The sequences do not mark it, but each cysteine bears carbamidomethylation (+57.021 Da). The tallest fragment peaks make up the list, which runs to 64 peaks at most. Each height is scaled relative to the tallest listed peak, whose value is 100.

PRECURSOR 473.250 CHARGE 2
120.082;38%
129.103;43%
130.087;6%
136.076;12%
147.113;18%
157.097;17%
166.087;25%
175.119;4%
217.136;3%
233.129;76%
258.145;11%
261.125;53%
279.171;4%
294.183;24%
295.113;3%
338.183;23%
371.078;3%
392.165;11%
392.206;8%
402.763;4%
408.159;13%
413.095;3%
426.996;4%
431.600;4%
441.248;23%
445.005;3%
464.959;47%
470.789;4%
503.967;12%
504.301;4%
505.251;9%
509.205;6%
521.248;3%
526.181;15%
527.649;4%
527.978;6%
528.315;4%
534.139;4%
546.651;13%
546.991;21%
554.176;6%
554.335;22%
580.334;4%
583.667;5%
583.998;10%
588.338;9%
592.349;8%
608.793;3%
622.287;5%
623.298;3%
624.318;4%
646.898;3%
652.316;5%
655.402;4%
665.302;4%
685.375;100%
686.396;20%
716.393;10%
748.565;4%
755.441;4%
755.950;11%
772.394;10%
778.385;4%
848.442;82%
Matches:
* PYMIFFK (prob. 99%)
PTMs: none; Molecular formula: C49H68N8O9S; Calculated mass: 944.4830 Da; Explained intensity: 56%; Bonds covered: 6 of 6; From protein: Translationally-controlled tumor protein (TPT1, P13693); Position in protein: 158-164; Precursor neutral mass: 944.485 Da; Order not shown by the fragments: none
Peak annotations: F immonium (120.08); y1-H2O (129.10); y1-NH3 (130.09); Y immonium (136.08); y1 (147.11); a2 (233.13); b2 (261.13); y2 (294.18); int(YM) (295.11); b3 (392.17); y3 (441.25); b4 (505.25); y4 (554.34); b5 (652.32); y5 (685.38); y6 (848.44)

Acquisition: This one is from Homo sapiens. Fragmentation = HCD.